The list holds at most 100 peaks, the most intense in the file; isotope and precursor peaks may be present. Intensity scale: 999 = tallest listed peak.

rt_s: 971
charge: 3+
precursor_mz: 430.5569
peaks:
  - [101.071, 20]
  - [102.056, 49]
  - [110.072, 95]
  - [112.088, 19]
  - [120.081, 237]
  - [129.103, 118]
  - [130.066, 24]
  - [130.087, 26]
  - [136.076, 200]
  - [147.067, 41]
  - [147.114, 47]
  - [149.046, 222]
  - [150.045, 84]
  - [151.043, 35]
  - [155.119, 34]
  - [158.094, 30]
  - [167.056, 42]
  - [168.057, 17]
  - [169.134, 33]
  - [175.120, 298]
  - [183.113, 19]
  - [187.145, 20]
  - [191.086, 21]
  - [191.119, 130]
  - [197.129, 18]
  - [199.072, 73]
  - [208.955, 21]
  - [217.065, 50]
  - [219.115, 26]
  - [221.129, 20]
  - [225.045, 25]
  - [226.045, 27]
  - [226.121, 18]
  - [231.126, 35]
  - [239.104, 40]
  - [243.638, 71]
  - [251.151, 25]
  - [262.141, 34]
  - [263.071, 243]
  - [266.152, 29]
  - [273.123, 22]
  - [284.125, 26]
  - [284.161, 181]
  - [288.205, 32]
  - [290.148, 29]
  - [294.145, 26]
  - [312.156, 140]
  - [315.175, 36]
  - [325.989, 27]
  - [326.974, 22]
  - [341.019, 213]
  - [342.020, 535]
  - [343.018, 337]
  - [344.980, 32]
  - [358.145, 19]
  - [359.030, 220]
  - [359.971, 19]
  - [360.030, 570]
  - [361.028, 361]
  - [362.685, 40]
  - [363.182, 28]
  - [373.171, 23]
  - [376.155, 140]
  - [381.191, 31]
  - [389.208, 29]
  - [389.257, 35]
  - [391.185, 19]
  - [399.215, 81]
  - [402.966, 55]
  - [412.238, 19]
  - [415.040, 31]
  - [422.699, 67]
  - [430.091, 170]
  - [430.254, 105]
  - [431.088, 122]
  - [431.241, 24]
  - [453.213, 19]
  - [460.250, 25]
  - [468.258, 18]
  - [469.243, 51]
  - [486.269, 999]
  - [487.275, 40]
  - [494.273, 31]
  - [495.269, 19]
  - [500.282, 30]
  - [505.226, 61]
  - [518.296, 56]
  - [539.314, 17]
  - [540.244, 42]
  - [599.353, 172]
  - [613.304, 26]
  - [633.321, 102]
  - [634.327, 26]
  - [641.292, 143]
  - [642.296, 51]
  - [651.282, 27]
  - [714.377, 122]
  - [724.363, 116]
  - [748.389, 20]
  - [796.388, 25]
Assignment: DKHLYDETIR - strong
Formula: C56H88N16O19
Calculated mass: 1288.6412 Da
Precursor mass error: +6.0 ppm
From protein: Mitochondrial translation optimization protein 1 (MTO1, P53070)
Location: 510-519
Protein's organism: Saccharomyces cerevisiae
Residues the ladder does not order: D1-H3
What each peak is: y1 at 175.12; imm Y at 136.08; y5 at 633.32; imm H at 110.07; y4 at 518.30; imm E at 102.06; y3 at 389.26; y2 at 288.21; b3 at 381.19; b4 at 494.27; y4-H2O at 500.28; y1-NH3 at 158.09; b3-H2O at 363.18; y5 M+1 at 634.33; y6 at 796.39; imm R-NH3 at 112.09; b2-H2O at 226.12
Probably co-isolated: M[Oxidation]DLPVDR (2+), giving b2 at 263.07; y2 at 290.15; b3 at 376.16; y4 at 486.27; y5 at 599.35; y6 at 714.38

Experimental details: This sample is of Saccharomyces cerevisiae origin. Experimental condition: material: mitochondria; genotype: fmp40 deletion; method: Orbitrap Exploris 480, DDA positive mode. Enzymatic digestion was performed using trypsin. Fragmentation method: HCD.